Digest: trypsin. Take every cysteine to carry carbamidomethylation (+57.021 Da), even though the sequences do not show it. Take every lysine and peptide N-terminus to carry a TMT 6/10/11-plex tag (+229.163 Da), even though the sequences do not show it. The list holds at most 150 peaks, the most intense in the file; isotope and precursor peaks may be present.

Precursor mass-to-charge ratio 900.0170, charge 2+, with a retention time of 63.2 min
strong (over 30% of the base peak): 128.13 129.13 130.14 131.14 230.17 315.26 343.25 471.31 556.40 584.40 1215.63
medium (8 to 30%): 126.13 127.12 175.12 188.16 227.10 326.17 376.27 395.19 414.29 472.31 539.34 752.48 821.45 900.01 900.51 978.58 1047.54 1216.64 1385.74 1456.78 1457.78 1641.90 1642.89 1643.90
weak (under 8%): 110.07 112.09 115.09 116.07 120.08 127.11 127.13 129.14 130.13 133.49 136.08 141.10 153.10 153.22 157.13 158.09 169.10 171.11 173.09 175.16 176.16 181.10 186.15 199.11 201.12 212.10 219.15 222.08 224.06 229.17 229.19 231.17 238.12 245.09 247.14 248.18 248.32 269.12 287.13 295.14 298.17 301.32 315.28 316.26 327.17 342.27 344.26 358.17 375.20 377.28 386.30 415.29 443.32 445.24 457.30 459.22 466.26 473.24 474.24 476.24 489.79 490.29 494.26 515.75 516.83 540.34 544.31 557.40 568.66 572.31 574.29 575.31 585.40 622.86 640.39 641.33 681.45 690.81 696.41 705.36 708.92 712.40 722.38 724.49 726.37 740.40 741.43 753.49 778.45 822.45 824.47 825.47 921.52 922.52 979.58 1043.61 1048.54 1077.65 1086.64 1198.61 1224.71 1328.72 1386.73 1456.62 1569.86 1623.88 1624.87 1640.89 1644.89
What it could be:
* IAGLPAPEVFVTAER: 0.99
Molecular formula: C80[13C]4H136N19[15N]O23
Precursor mass error: +0.2 ppm
Matched intensity: 83%
Cleavages seen: 12 of 14
Residues the ladder does not order: P7-E8, A13-E14
Assigned peaks: [(112.09, "immonium R-17"), (120.08, "immonium F"), (126.13, "tag reporter"), (127.12, "tag reporter"), (127.13, "tag reporter"), (128.13, "tag reporter"), (129.13, "tag reporter"), (129.14, "tag reporter"), (130.13, "tag reporter"), (130.14, "tag reporter"), (131.14, "tag reporter"), (141.10, "int PA-28"), (158.09, "y1-17"), (169.10, "int PA"), (171.11, "int GL"), (173.09, "int TA"), (175.12, "y1"), (199.11, "int PE-28"), (201.12, "int VT"), (219.15, "int VF-28"), (227.10, "int PE"), (230.17, "cleaved tag"), (231.17, "cleaved tag 13C"), (247.14, "int VF"), (287.13, "y2-17"), (315.26, "a1"), (316.26, "a1 13C"), (326.17, "int PEV"), (327.17, "int PEV 13C"), (343.25, "b1"), (344.26, "b1 13C"), (358.17, "y3-17"), (375.20, "y3"), (386.30, "a2"), (395.19, "int PAPE"), (414.29, "b2"), (415.29, "b2 13C"), (443.32, "a3"), (459.22, "y4-17"), (471.31, "b3"), (472.31, "b3 13C"), (473.24, "int PEVF"), (474.24, "int PEVF 13C"), (476.24, "y4"), (494.26, "int PAPEV"), (556.40, "a4"), (557.40, "a4 13C"), (572.31, "int PEVFV"), (575.31, "y5"), (584.40, "b4"), (585.40, "b4 13C"), (641.33, "int PAPEVF"), (681.45, "b5"), (705.36, "y6-17"), (722.38, "y6"), (724.49, "a6"), (752.48, "b6"), (753.49, "b6 13C"), (821.45, "y7"), (822.45, "y7 13C"), (900.01, "p^2"), (900.51, "p^2 13C"), (978.58, "b8"), (979.58, "b8 13C"), (1047.54, "y9"), (1048.54, "y9 13C"), (1077.65, "b9"), (1198.61, "y11-17"), (1215.63, "y11"), (1216.64, "y11 13C"), (1224.71, "b10"), (1328.72, "y12"), (1385.74, "y13"), (1386.73, "y13 13C"), (1456.78, "y14"), (1457.78, "y14 13C")]